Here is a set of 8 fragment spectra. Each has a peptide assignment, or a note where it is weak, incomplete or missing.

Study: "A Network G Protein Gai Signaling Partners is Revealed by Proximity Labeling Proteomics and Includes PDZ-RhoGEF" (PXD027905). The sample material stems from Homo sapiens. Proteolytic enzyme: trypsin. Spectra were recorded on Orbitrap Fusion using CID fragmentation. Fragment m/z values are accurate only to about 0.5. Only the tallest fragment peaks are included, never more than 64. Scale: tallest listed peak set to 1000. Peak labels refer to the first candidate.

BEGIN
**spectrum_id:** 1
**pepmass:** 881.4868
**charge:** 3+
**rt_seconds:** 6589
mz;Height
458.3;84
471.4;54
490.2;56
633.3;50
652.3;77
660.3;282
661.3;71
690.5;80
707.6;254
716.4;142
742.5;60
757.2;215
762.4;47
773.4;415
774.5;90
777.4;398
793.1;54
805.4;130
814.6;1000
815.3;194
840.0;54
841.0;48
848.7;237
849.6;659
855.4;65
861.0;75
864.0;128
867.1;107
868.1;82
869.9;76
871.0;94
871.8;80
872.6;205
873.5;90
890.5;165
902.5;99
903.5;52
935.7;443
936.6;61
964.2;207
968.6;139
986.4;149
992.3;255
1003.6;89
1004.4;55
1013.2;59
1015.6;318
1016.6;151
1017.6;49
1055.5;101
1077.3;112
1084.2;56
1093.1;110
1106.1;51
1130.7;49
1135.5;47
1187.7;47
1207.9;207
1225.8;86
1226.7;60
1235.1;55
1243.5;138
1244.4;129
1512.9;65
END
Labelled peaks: no ion series assigned
Call: no reliable match

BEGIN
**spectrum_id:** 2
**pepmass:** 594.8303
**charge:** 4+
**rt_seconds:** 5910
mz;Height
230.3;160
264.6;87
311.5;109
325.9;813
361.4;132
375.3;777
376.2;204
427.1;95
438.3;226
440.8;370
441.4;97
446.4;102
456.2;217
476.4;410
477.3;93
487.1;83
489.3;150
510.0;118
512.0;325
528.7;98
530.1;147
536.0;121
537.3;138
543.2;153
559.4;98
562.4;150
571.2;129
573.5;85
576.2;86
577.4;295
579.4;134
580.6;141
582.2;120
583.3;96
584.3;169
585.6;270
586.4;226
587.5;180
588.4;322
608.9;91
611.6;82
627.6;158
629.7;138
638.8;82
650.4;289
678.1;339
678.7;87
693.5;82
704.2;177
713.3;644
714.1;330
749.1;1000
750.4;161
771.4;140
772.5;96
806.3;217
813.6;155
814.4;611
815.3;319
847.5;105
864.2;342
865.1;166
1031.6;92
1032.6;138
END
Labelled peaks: 325.9 = b4²⁺; 375.3 = b5²⁺; 438.3 = b2 or y4-H2O; 440.8 = b6²⁺; 456.2 = y4; 476.4 = b7²⁺ or y13³⁺; 512.0 = b8²⁺; 537.3 = b3; 562.4 = b9²⁺; 571.2 = y5; 627.6 = y11²⁺; 650.4 = b4; 678.1 = y12²⁺; 713.3 = y13²⁺; 749.1 = y14²⁺; 771.4 = y7; 814.4 = y15²⁺; 864.2 = y16²⁺
Call: (+229.16)-AHVIVMAATNRPN(+0.98)SIDPALR
Posterior probability: 0.50
Could also be: (+229.16)-AHVIVMAATN(+0.98)RPNSIDPALR, 0.45

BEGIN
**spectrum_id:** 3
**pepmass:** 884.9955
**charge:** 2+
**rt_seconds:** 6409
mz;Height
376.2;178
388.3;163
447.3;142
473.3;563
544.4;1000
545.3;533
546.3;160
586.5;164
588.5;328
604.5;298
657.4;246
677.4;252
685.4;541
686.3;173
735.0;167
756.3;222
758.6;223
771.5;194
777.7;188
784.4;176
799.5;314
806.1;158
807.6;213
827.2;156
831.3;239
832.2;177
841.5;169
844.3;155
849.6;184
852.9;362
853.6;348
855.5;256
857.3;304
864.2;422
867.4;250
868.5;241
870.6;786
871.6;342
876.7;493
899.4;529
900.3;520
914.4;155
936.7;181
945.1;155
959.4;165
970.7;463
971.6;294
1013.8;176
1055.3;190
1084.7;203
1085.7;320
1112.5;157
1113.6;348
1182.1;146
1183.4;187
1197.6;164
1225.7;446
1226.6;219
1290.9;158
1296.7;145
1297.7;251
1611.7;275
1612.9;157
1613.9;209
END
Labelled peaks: 388.3 = a2; 447.3 = y2; 473.3 = b3; 544.4 = y3; 657.4 = a5 or y4; 677.4 = y11²⁺; 685.4 = b5; 686.3 = b5 isotope; 771.5 = y5; 784.4 = b6; 870.6 = y6; 871.6 = y6 isotope; 899.4 = b7; 1084.7 = y8; 1112.5 = b9; 1225.7 = b10; 1226.6 = b10 isotope; 1296.7 = y10
Call: (+229.16)-GEGPDVDVNLPK(+229.16)A
Posterior probability: 0.99
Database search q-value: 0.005; Residues the ladder does not order: G1-E2, P4-D5, K12-A13

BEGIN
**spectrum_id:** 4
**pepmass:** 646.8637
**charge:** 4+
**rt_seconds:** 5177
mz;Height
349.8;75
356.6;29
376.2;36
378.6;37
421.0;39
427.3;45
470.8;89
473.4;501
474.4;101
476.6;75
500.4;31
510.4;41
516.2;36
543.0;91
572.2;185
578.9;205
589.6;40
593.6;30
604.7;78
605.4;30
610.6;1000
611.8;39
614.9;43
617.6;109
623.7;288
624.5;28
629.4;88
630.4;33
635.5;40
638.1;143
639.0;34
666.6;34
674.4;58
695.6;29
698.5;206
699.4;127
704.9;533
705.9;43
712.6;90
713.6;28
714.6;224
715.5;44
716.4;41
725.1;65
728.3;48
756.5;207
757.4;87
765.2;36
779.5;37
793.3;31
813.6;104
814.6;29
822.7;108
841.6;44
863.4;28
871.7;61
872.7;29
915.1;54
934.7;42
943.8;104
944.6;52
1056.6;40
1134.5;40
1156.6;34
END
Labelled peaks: 376.2 = y1; 470.8 = b7²⁺; 473.4 = y2; 474.4 = y2 isotope; 516.2 = b3; 578.9 = b9²⁺; 712.6 = b12-H2O²⁺; 728.3 = b5; 813.6 = a6; 841.6 = b6; 943.8 = b14²⁺; 1156.6 = b9
Call: (+229.16)-ASQPDLVDTPTSSK(+229.16)PQ(+0.98)PK(+229.16)
Posterior probability: 0.75
Could also be: (+229.16)-ASQPDLVDTPTSSK(+229.16)PQPK(+229.16) with an M+1 precursor, 0.10; something else, 0.15

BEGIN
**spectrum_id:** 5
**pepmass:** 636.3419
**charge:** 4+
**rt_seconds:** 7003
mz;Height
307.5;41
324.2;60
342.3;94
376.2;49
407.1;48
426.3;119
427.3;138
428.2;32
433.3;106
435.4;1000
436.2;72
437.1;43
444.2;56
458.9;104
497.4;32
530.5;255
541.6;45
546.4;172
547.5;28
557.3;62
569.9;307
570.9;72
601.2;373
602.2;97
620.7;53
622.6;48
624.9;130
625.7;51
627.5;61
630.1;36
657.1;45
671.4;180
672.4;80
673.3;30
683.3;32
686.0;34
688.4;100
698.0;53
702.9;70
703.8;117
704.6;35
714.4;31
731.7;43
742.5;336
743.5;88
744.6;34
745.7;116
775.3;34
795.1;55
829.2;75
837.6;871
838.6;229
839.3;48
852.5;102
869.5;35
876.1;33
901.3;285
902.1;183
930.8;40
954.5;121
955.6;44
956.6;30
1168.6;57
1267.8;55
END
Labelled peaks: 342.3 = y3²⁺; 376.2 = y1; 426.3 = b2-H2O; 435.4 = y4²⁺; 444.2 = b2; 530.5 = y11³⁺; 557.3 = b3; 569.9 = y7²⁺; 601.2 = y13³⁺; 624.9 = y14³⁺; 671.4 = b4; 672.4 = b4 isotope; 683.3 = y3; 688.4 = y9²⁺; 702.9 = b11²⁺; 731.7 = b12²⁺; 742.5 = b5; 743.5 = b5 isotope; 745.7 = y10²⁺; 795.1 = y11²⁺; 837.6 = b14²⁺; 852.5 = y12²⁺ or y4-NH3; 869.5 = y4; 901.3 = y13²⁺; 954.5 = b7; 955.6 = b7 isotope; 1168.6 = b9; 1267.8 = b10
Call: (+229.16)-VDINAPDVDVHGPDWH(+57.02)LK(+229.16)
Posterior probability: 0.50
Could also be: something else, 0.50

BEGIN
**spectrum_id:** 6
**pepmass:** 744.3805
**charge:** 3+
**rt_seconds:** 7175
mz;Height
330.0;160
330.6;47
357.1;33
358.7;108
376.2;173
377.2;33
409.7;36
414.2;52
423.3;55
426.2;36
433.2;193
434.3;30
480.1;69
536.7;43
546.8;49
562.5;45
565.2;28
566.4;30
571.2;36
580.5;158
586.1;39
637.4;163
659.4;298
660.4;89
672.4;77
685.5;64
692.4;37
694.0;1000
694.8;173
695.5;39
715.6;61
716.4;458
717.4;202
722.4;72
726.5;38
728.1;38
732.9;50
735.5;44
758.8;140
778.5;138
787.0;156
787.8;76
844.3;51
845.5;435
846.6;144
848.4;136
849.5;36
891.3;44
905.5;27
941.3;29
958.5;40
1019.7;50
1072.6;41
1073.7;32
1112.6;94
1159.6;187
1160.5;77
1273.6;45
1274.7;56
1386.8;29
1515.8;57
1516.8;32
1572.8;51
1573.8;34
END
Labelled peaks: 358.7 = y5²⁺; 376.2 = y1; 377.2 = b1; 423.3 = y6²⁺; 536.7 = y8²⁺; 580.5 = b8²⁺; 637.4 = b9²⁺; 659.4 = y4; 660.4 = y4 isotope; 692.4 = y11²⁺; 694.0 = b10²⁺; 716.4 = y5; 717.4 = y5 isotope; 732.9 = y12-H2O²⁺; 758.8 = b11²⁺; 787.0 = b12²⁺; 845.5 = y6; 846.6 = y6 isotope; 848.4 = b5; 849.5 = b5 isotope; 958.5 = y7; 1072.6 = y8; 1073.7 = y8 isotope; 1159.6 = b8; 1160.5 = b8 isotope; 1273.6 = b9; 1386.8 = b10; 1515.8 = b11; 1516.8 = b11 isotope; 1572.8 = b12; 1573.8 = b12 isotope
Call: (+229.16)-M(+15.99)DAE(+57.02)VPDVNIEGPDAK(+229.16)
Posterior probability: 0.35
Could also be: (+229.16)-M(+15.99)D(+57.02)AEVPDVNIEGPDAK(+229.16), 0.35; something else, 0.30

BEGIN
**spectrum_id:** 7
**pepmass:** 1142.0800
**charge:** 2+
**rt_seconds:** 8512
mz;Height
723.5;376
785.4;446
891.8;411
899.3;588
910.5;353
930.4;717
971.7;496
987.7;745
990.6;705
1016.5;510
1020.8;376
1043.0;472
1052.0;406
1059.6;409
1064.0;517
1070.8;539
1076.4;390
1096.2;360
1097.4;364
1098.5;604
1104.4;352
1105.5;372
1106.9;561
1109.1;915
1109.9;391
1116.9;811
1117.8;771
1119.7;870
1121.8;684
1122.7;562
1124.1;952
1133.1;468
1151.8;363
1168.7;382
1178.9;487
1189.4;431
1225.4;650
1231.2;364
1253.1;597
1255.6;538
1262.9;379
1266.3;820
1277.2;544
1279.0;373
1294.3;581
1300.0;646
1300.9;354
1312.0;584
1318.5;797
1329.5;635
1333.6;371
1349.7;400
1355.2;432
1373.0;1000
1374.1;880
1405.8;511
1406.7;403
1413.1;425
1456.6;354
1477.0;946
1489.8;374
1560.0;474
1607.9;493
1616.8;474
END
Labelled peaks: 723.5 = y4; 990.6 = b7; 1405.8 = y9; 1406.7 = y9 isotope
Call: (+229.16)-AAEEFVNIYYETMDK(+229.16) with an M+2 precursor
Posterior probability: 0.35
Could also be: something else, 0.65

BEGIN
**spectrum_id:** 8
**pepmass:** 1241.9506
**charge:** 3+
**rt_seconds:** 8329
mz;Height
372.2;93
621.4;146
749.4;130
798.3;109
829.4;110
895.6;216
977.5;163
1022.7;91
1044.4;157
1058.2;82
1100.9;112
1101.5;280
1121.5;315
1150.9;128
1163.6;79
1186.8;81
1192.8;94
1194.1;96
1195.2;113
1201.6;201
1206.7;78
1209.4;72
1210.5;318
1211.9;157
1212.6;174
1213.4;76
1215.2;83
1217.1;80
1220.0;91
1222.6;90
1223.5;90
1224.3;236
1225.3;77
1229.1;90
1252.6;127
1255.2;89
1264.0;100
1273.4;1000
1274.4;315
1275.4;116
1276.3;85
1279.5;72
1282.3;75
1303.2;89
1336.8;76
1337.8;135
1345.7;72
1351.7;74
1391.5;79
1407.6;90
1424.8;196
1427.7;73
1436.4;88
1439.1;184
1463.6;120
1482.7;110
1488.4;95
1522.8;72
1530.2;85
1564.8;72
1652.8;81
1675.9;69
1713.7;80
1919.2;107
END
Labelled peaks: 621.4 = y4; 749.4 = y5; 829.4 = b5; 895.6 = y15²⁺; 977.5 = y7; 1101.5 = b16²⁺; 1121.5 = b7; 1150.9 = b17²⁺; 1163.6 = y9; 1194.1 = b18²⁺; 1222.6 = b8; 1337.8 = y11; 1407.6 = y12-NH3; 1424.8 = y12; 1439.1 = b23²⁺ or y24-H2O²⁺; 1463.6 = b10; 1488.4 = b24²⁺; 1564.8 = b11; 1652.8 = y14; 1675.9 = b12-NH3
Call: (+229.16)-DIENQYETQITQIEHEVSSSGQ(+0.98)EVQSSAK(+229.16)
Posterior probability: 0.90
Could also be: (+229.16)-DIENQYETQITQIEHEVSSSGQEVQSSAK(+229.16) with an M+1 precursor, 0.05
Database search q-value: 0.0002; Residues the ladder does not order: D1-Q5, Y6-E7, Q9-I10, Q12-E14, G21-Q22, E23-V24, S26-K29